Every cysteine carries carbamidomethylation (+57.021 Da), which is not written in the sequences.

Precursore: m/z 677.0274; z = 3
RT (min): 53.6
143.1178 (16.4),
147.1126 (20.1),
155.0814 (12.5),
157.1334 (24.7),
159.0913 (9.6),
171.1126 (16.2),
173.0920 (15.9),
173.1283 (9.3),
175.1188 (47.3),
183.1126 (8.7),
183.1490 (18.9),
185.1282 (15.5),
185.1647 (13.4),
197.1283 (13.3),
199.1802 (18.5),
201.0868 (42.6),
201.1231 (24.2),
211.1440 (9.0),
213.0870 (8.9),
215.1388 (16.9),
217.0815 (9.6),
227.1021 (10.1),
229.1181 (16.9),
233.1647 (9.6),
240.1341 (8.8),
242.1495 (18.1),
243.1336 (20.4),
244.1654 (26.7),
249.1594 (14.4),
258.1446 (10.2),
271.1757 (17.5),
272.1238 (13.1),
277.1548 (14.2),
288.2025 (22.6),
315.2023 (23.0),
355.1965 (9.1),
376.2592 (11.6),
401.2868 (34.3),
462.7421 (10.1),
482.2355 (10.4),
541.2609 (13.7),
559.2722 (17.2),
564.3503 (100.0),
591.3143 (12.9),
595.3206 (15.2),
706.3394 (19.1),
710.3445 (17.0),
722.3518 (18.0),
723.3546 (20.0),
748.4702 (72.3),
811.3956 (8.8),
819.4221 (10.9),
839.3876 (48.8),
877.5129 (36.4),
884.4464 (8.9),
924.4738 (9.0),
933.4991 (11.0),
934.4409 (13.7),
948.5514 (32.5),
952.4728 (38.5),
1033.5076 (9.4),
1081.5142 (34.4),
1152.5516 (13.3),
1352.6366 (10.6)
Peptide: SGLSHLDELEAEAIYIIR (prob. 0.98)
PTMs: none | Elemental formula: C90H145N23O30 | Precursor error: +3.7 ppm | Intensity explained: 70% | Source protein: Sulfate adenylyltransferase subunit 2 (cysD, C7G8H2) | Precursor neutral mass: 2028.060 Da | Stretches of unproven order: S1-L3, S4-H5
Labelled peaks: y1 at 175.1188 | y2 at 288.2025 | y3 at 401.2868 | y4 at 564.3503 | y6 at 748.4702 | y7 at 877.5129 | y8 at 948.5514 | y15(3+) at 591.3143 | b3 at 258.1446 | b5 at 482.2355 | b6 at 595.3206 | b7 at 710.3445 | b8 at 839.3876 | b9 at 952.4728 | b10 at 1081.5142 | b10(2+) at 541.2609 | b11 at 1152.5516 | b13 at 1352.6366 | y2-NH3 at 271.1757 | b3-H2O at 240.1341 | a8 at 811.3956 | a9 at 924.4738 | internal-GL-CO at 143.1178 | internal-AI-CO at 157.1334 | internal-GL at 171.1126 | internal-EA-CO at 173.0920 | internal-LS-CO at 173.1283 | internal-LS-H2O at 183.1126 | internal-AI at 185.1282 | internal-EA at 201.0868 | internal-LS at 201.1231 | internal-EL-CO at 215.1388 | internal-LD at 229.1181 | internal-EL at 243.1336 | internal-IY-CO at 249.1594 | internal-AEA at 272.1238 | internal-IY at 277.1548

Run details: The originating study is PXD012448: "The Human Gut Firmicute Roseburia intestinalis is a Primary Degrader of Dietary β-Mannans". Sample from Roseburia intestinalis L1-82. Sample conditions: strain: L1-82; genome: PRJNA30005; medium: YCFA with 0.5% glucose; time: mid-exponential phase. Proteolysis: trypsin. The spectra come from Q Exactive, and fragmentation was by HCD.